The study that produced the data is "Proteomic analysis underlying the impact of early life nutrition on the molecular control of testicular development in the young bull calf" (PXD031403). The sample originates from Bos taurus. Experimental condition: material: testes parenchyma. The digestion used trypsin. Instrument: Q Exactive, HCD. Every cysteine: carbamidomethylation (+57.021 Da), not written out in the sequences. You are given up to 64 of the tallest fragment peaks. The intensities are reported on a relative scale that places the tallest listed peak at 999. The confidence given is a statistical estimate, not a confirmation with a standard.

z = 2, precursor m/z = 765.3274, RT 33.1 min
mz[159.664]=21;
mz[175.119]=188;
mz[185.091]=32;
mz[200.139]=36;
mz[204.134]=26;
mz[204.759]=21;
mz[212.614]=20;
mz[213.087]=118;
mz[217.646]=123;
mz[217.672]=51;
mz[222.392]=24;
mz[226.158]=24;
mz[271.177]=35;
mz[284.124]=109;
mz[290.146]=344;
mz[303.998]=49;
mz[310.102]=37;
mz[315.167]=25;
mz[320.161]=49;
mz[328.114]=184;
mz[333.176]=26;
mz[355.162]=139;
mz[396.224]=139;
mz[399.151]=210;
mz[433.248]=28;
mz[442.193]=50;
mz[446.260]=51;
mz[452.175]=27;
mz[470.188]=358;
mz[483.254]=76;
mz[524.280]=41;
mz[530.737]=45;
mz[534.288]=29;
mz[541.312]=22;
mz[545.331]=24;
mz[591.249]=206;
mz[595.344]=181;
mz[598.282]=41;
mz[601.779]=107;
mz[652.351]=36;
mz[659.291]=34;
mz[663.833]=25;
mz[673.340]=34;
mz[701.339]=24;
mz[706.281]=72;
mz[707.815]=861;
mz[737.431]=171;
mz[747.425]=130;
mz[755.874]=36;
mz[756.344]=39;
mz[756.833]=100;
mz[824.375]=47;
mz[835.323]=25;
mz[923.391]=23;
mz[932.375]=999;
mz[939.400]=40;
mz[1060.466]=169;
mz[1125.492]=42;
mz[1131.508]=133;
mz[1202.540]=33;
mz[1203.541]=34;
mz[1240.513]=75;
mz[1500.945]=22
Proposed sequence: DPDAAKPEDWDDR
Match probability: 99%
Molecular formula: C64H92N18O26 | Calculated mass: 1528.6430 Da | Matched intensity: 75% | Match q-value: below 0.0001 | Source protein: Calreticulin (CALR, P52193) | Protein's organism: Bos taurus | Observed mass: 1528.640 Da | Order not fixed by the main ion series: none
Assigned peaks:
175.119,y1
185.091,a2
200.139,int. AK
213.087,b2
271.177,int. AAK
284.124,int. PDA
290.146,y2
310.102,b3-H2O
328.114,b3
355.162,int. PDAA
399.151,b4
442.193,a5
452.175,b5-H2O
470.188,b5
483.254,int. PDAAK
530.737,y8++
591.249,y4
598.282,b6
601.779,y10++
659.291,y11++
706.281,y5
707.815,y12++
824.375,b8
835.323,y6
932.375,y7
939.400,b9
1060.466,y8
1125.492,b10
1131.508,y9
1202.540,y10
1203.541,y10 isotope
1240.513,b11